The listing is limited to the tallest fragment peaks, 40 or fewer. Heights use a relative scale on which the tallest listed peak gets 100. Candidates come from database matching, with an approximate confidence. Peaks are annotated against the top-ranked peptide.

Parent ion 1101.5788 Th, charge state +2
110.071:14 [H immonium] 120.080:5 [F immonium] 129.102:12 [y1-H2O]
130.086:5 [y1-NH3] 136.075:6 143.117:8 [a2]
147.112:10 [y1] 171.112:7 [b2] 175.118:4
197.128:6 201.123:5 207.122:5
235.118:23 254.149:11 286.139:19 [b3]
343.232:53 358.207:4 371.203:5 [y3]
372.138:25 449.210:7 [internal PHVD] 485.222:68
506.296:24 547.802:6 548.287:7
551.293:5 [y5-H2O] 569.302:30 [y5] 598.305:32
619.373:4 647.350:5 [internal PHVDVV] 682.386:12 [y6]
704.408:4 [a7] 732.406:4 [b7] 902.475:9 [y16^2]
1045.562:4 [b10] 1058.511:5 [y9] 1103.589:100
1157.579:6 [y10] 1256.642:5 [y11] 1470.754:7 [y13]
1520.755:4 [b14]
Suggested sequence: GLDIPHVDVVVNFDIPTHSK - 99%
Mods: none
Formula: C100H156N26O30
Calculated mass: 2201.1481 Da
Matched intensity: 34%
Bonds covered: 11 of 19
Source protein: Probable ATP-dependent RNA helicase DDX47 (DDX47, Q9H0S4)
Residues: 326-345
Species: Homo sapiens
Order not fixed by the main ion series: G1-L2, P5-V7, D8-V9, N12-D14, P16-T17, H18-S19

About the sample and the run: The sample derives from Homo sapiens. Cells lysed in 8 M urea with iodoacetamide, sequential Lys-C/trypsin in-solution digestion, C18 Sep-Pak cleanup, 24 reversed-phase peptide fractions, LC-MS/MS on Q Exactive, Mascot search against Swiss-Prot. Sample conditions: run type: fraction series; strain: MHCC97H; material: cells; health: hepatocellular carcinoma; method: Q Exactive, data-dependent LC-MS/MS. The technique used to fragment the peptides was HCD.